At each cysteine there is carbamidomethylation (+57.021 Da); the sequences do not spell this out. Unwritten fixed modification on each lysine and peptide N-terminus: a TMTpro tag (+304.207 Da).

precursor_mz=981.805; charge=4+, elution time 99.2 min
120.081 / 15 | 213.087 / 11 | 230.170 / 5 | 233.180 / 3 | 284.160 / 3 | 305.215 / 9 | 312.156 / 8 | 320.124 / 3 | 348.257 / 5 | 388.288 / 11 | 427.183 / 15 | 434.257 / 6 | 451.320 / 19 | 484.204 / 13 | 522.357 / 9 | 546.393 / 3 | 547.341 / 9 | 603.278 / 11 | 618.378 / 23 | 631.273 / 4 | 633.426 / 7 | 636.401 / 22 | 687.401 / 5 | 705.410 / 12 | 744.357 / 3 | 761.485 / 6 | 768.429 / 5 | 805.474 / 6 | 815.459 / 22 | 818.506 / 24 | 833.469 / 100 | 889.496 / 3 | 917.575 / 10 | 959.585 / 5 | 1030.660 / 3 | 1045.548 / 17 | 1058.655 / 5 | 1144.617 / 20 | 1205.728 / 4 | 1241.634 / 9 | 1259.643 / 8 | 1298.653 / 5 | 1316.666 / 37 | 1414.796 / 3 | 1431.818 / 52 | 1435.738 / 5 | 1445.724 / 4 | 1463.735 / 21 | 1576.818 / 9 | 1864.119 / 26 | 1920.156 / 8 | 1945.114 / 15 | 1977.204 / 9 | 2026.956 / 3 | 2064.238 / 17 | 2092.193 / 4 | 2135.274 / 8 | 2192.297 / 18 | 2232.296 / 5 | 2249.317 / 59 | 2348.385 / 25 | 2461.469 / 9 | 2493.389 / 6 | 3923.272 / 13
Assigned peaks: {"833.47": "b5", "2249.32": "y16", "1431.82": "y10", "1316.67": "b10", "1864.12": "y11", "2348.39": "y17", "618.38": "b3", "636.40": "y3", "815.46": "b5-H2O", "1463.74": "b11", "1144.62": "b8", "451.32": "y1", "2192.30": "y15", "2064.24": "y13", "1045.55": "b7", "120.08": "imm(F)", "427.18": "int(PDVD)", "484.20": "int(PDVDG)", "705.41": "b4", "213.09": "int(PD)", "522.36": "y2", "1977.20": "y12", "305.22": "intact tag", "547.34": "b2", "2461.47": "y18", "1241.63": "b9-H2O", "1576.82": "b12", "1259.64": "b9", "312.16": "int(PDV)", "2135.27": "y14", "633.43": "int(SLK)", "434.26": "b1", "805.47": "a5", "2493.39": "b19", "687.40": "b4-H2O", "2232.30": "y16-NH3", "959.59": "y6", "1298.65": "b10-H2O", "1435.74": "a11", "1058.66": "y7", "631.27": "int(PDVDGF)", "1205.73": "y8", "1445.72": "b11-H2O", "1414.80": "y10-NH3", "320.12": "int(DGF)", "546.39": "int(LK)"}
Match: ELASQPDVDGFLVGGASLKPEFVD(-h2o)IINAK [85%] / something unlisted [15%]
Modified residues: dehydration on D24
Theoretical neutral mass: 3923.1866 Da
Bonds covered: 24 of 28
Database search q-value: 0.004
Stretches of unproven order: P6-D7, P20-E21, D24-I26

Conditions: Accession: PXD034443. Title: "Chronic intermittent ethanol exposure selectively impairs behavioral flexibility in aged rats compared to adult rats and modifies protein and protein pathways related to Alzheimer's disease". The sample was prepared from Rattus norvegicus. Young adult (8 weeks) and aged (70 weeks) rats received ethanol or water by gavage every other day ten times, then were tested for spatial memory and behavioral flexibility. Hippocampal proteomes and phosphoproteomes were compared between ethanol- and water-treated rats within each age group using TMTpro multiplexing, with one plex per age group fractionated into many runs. Experimental condition: material: hippocampus; time: aged (70 weeks old at start); tmt mix: ethanol gavage and water gavage rats; fraction: 11. Protein cleavage by trypsin. The experiment used Q Exactive HF as its mass spectrometer.